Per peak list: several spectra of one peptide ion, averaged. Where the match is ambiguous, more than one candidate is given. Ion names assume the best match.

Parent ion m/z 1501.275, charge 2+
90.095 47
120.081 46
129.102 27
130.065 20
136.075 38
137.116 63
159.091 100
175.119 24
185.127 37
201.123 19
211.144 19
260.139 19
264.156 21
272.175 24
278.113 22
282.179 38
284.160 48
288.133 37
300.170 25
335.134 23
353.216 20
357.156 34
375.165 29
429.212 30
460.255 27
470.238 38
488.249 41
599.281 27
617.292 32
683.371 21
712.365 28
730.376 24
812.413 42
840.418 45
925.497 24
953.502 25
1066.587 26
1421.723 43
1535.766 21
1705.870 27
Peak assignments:
  159.091 immonium W
  185.127 y1
  201.123 b2
  260.139 internal TW-CO
  272.175 internal WL-CO
  282.179 y2
  284.160 b3-H2O
  288.133 internal TW
  300.170 internal WL
  353.216 y3
  357.156 internal STW-H2O
  375.165 internal STW
  429.212 internal WLE
  460.255 a4
  470.238 b4-H2O
  488.249 b4
  712.365 b6-H2O
  730.376 b6
  840.418 y9
  953.502 y10
  1066.587 y11
  1421.723 y14
  1535.766 y15
  1705.870 y17
Best match: ISTWLELMK[Label:13C(6)15N(2)]ADGINPEELLGNSSAAAPR[Label:13C(6)15N(4)]
Match probability: 90%
Modifications: a heavy SILAC label on K9 and a heavy SILAC label on R28; Molecular formula: C118[13C]12H211N29[15N]6O43S; Calculated monoisotopic mass: 3000.5345 Da; Backbone bonds with an ion: 12 of 27; Protein match: DNA-binding protein StpA (stpA, P0ACG1); Position in protein: 58-85; Order not fixed by the main ion series: I1-S2, T3-W4, L5-E6, L7-D11, G12-I13, P15-E17, G20-A25

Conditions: The sample under study is from Escherichia coli. Fragmentation | HCD.